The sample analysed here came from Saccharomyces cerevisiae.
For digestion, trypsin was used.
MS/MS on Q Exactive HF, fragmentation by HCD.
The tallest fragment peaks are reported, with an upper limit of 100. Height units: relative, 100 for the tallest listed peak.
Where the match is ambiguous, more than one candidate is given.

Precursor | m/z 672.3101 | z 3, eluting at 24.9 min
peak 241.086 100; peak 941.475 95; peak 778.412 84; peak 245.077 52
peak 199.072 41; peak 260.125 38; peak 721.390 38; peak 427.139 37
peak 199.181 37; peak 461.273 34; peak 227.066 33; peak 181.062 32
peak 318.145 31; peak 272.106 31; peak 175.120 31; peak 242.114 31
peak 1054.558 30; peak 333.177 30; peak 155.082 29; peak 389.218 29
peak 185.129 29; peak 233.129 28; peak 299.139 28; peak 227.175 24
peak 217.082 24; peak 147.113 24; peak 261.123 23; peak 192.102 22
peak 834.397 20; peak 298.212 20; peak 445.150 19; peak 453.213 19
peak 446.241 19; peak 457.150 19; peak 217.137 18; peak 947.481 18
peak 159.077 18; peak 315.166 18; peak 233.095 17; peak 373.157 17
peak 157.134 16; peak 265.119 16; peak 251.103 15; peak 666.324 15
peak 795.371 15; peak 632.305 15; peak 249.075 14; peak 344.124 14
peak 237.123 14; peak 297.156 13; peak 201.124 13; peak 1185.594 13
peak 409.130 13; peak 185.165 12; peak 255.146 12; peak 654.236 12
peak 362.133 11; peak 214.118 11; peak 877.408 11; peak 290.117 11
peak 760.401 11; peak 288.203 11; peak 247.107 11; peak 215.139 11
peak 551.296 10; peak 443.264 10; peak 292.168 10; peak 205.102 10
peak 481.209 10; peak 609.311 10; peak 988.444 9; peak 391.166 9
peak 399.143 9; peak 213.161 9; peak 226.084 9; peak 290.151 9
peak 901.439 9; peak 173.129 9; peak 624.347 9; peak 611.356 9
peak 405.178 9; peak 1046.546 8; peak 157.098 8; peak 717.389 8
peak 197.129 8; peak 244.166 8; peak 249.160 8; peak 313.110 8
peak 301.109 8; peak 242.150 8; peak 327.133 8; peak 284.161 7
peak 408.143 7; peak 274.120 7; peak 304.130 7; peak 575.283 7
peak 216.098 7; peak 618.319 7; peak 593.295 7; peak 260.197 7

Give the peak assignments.
y1 = 147.113; a2 = 217.082; b2-H2O = 227.066; TGT-H2O internal = 242.114; b2 = 245.077; TGT internal = 260.125; GTM-H2O internal = 272.106; GTM internal = 290.117; y3-H2O = 315.166; YGP internal = 318.145; y3 = 333.177; PYK internal = 389.218; TGTM internal = 391.166; b3 = 408.143; y4-H2O = 443.264; GPYK internal = 446.241; y4 = 461.273; YGPY internal = 481.209; PYKGE internal = 575.283; b5-H2O = 654.236; y6 = 721.390; y7-H2O = 760.401; y7 = 778.412; y15-NH3^2+ = 877.408; y8 = 941.475; y9 = 1054.558; y10 = 1185.594

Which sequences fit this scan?
  EDYYTGTMIYGPYKGEK	firm, 99%

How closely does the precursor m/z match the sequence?
Error +2.7 ppm vs. calculated m/z 672.3083.

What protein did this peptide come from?
Leucine--tRNA ligase, cytoplasmic (CDC60, P26637), residues 486 to 502.